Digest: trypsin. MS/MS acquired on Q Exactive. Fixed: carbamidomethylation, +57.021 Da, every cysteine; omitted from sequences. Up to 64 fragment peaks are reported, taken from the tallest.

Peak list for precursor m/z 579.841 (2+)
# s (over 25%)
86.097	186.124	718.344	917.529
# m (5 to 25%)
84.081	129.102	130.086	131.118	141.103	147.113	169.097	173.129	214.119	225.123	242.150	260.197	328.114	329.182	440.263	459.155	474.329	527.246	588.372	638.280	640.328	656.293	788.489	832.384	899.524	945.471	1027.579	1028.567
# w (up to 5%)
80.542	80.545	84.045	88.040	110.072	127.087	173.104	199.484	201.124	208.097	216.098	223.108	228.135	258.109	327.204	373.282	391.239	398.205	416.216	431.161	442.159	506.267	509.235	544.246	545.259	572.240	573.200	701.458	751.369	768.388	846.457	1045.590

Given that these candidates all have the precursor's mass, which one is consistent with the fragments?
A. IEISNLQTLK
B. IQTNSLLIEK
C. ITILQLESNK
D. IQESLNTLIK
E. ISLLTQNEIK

Candidate D. Matches among the b and y ions: 3 for A, 4 for B, 2 for C, 10 for D and 4 for E.

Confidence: 99%
Annotation: 147.113 y1, 260.197 y2, 373.282 y3, 474.329 y4, 588.372 y5, 701.458 y6, 788.489 y7, 917.529 y8, 1045.590 y9, 242.150 b2, 129.102 y1-H2O, 130.086 y1-NH3, 899.524 y8-H2O, 1027.579 y9-H2O, 1028.567 y9-NH3, 225.123 b2-NH3, 768.388 b7-H2O, 173.129 int(SL-CO), 201.124 int(SL), 216.098 int(NT), 228.135 int(LN), 258.109 int(QE), 329.182 int(LNT), 416.216 int(SLNT), 84.045 Imm-E-H2O, 84.081 Imm-K-NH3, 86.097 Imm-L/I
Probable second peptide in the scan: NVINPDDMIK (2+), giving 214.119 b2, 327.204 b3, 391.239 y3, 506.267 y4, 718.344 y6, 832.384 y7, 945.471 y8